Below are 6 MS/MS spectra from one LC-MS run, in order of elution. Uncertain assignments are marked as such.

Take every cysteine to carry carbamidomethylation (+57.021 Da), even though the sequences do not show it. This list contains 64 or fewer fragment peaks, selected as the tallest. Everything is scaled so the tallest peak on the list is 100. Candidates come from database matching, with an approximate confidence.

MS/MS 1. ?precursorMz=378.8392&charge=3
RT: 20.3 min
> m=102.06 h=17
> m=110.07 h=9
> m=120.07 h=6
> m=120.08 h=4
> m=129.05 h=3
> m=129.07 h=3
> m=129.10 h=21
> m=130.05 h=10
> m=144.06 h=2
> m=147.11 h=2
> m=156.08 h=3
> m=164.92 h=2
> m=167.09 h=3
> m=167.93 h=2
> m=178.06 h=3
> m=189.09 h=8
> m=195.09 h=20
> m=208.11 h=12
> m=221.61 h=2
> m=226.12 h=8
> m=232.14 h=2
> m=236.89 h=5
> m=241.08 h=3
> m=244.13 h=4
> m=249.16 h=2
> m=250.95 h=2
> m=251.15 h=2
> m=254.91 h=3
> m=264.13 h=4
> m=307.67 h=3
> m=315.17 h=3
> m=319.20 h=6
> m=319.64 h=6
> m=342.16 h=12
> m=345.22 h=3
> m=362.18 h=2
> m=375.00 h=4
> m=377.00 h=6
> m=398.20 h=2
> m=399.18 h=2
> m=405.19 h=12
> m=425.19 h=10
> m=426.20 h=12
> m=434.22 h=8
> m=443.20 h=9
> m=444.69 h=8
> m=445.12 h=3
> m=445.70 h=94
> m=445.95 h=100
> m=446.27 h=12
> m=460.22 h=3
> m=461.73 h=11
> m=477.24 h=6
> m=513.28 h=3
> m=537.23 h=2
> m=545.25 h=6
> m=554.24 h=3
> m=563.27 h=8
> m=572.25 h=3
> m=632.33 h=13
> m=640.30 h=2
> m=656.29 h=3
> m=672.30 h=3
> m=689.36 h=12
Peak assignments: 120.07 (y(1)), 319.20 (y(3)), 434.22 (y(4)), 563.27 (y(5)), 195.09 (b(2)), 342.16 (b(3)), 443.20 (b(4)), 572.25 (b(5)), 102.06 (y(1)-H2O), 545.25 (y(5)-H2O), 425.19 (b(4)-H2O), 554.24 (b(5)-H2O), 167.09 (a(2)), 315.17 (internal DKA), 110.07 (immonium H), 120.08 (immonium F)
Sequences that fit:
* GHFTEEDKAT (99%)
Elemental formula: C48H71N13O19 | Mass error: -2.8 ppm | Bond coverage: 7 of 9

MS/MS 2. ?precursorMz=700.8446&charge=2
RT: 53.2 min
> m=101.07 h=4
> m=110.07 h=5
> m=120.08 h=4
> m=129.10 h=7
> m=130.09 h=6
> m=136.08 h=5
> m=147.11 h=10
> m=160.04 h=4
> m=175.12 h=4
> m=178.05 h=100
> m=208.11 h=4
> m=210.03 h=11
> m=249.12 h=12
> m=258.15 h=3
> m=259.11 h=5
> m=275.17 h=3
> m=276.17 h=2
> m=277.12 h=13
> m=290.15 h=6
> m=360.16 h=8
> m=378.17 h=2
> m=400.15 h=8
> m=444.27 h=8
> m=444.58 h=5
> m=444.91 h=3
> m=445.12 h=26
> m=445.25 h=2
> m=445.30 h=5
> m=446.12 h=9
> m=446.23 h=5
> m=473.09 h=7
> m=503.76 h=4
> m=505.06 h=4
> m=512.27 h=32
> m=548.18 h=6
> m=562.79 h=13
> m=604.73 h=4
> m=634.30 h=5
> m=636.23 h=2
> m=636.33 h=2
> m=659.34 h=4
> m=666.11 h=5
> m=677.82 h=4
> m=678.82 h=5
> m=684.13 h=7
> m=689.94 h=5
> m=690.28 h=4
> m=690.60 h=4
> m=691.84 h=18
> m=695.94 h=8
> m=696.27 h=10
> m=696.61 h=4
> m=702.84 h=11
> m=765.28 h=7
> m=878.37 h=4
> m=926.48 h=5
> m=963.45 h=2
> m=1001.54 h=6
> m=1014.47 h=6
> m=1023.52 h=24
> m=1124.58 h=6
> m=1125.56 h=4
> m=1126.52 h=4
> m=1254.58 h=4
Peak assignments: no assignments
Sequences that fit: unassigned

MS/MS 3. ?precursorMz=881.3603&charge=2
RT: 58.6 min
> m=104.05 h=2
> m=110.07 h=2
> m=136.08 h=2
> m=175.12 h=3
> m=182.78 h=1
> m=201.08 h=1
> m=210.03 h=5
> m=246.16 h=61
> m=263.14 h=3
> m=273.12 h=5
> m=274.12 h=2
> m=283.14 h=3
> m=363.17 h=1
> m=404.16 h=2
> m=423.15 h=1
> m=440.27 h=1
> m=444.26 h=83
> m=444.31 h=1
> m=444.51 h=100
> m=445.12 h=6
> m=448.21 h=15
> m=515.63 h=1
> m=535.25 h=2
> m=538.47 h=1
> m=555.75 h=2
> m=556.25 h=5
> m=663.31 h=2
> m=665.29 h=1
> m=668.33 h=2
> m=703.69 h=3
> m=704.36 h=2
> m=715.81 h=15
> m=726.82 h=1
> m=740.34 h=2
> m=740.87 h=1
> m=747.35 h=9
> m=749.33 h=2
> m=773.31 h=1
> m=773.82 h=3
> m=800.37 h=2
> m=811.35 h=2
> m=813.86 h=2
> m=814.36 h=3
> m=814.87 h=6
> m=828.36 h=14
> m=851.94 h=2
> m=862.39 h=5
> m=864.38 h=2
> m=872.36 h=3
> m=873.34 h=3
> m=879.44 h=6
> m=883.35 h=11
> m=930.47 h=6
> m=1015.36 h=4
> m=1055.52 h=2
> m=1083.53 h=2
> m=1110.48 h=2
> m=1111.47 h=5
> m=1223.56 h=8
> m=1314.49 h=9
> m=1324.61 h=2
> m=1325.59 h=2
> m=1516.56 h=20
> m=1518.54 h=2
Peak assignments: no assignments
Sequences that fit: no reliable match

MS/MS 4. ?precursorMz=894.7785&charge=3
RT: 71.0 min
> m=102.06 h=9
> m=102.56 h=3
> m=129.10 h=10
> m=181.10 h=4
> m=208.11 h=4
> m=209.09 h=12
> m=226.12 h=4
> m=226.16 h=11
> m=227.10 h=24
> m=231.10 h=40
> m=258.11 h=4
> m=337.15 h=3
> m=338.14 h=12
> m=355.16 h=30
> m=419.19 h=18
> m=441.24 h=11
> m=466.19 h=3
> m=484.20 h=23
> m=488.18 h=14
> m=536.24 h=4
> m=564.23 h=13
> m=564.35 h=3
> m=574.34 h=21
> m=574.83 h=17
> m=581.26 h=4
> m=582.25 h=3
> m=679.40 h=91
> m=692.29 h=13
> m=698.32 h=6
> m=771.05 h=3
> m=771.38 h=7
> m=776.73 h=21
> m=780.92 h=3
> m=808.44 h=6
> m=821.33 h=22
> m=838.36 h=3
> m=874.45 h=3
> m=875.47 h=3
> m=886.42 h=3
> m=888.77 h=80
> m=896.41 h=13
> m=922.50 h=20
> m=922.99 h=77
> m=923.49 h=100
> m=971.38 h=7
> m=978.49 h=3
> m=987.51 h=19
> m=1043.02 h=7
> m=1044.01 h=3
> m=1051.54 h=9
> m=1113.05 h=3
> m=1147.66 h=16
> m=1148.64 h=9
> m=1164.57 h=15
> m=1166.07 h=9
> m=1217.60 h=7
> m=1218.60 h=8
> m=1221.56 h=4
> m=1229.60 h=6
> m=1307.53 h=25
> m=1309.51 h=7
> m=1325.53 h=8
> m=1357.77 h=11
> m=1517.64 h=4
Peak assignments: 231.10 (y(2)), 441.24 (y(4)), 922.50 (y(8)), 1147.66 (y(10)), 574.34 (y(10)++), 1357.77 (y(12)), 679.40 (y(12)++), 874.45 (y(16)++), 922.99 (y(17)++), 987.51 (y(18)++), 1051.54 (y(19)++), 1164.57 (y(21)++), 776.73 (y(21)+++), 226.12 (b(2)), 355.16 (b(3)), 581.26 (b(5)), 838.36 (b(7)), 1325.53 (b(12)), 978.49 (y(18)-H2O++), 1043.02 (y(19)-NH3++), 208.11 (b(2)-H2O), 209.09 (b(2)-NH3), 337.15 (b(3)-H2O), 338.14 (b(3)-NH3), 564.23 (b(5)-NH3), 692.29 (b(6)-NH3), 821.33 (b(7)-NH3), 1307.53 (b(12)-H2O), 1113.05 (b(20)-NH3++), 888.77 (parent-H2O+++), 226.16 (internal PK), 227.10 (internal PE), 258.11 (internal EQ), 484.20 (internal EPEQ), 488.18 (internal PGMSD), 102.06 (immonium E), 923.49 (y(17)++ isotope)
Sequences that fit:
* QPEPEQEPGMSDPLPKPLRDPLPD (90%)
Elemental formula: C117H184N30O40S | Mass error: +4.8 ppm | Bond coverage: 11 of 23 | Taxon: Homo sapiens

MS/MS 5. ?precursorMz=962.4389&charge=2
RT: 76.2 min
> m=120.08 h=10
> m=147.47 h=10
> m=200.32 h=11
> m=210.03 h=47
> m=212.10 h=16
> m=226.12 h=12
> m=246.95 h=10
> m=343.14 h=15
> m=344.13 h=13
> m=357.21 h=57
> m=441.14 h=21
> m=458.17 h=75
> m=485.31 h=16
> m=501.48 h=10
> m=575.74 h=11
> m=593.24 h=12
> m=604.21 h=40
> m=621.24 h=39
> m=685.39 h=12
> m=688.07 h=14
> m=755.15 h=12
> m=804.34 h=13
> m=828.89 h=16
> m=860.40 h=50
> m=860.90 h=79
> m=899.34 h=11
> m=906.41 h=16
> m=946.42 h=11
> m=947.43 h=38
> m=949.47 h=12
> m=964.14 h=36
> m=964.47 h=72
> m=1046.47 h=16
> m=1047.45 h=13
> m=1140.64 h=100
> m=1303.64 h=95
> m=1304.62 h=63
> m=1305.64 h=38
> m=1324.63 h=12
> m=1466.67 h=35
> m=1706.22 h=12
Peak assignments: 357.21 (y(3)), 485.31 (y(4)), 1303.64 (y(11)), 212.10 (b(2)), 343.14 (b(3)), 458.17 (b(4)), 621.24 (b(5)), 441.14 (b(4)-NH3), 604.21 (b(5)-NH3), 593.24 (a(5)), 344.13 (internal PMD), 120.08 (immonium F)
Sequences that fit:
* NPMDYPVEDAFCKPQL (90%)
Elemental formula: C85H126N20O27S2 | Mass error: +4.7 ppm | Bond coverage: 6 of 15 | Taxon: Homo sapiens

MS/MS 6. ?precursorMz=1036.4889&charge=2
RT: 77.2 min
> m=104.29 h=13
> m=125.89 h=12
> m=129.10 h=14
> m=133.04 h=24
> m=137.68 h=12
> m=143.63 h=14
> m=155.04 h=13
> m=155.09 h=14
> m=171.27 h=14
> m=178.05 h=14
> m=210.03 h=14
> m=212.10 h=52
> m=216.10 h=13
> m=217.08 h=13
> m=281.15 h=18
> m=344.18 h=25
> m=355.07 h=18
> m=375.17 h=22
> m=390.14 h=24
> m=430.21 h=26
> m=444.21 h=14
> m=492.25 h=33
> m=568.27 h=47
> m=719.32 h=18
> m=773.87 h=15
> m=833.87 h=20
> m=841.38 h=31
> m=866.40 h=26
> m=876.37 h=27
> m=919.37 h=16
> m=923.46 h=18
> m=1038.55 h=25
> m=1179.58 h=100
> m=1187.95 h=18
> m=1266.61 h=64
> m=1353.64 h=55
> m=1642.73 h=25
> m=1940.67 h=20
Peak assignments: 344.18 (y(3)), 568.27 (y(5)), 841.38 (y(7)), 1179.58 (y(10)), 1266.61 (y(11)), 1353.64 (y(12)), 1642.73 (y(15)), 430.21 (b(4)), 719.32 (b(7)), 133.04 (immonium C(cam))
Sequences that fit:
* LGVCGTMSSPLQCIHSPDL (90%)
Elemental formula: C86H142N24O29S3 | Mass error: +4.6 ppm | Bond coverage: 7 of 18 | Taxon: Homo sapiens

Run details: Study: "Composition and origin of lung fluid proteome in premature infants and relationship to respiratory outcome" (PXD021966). Sample origin: Homo sapiens. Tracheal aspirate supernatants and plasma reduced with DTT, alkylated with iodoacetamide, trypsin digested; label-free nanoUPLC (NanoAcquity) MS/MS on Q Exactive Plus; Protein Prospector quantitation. Sample conditions: material: tracheal aspirate; clinical group: intubated premature infant with lung injury. Protein digestion was performed with trypsin. Fragmentation was done with HCD.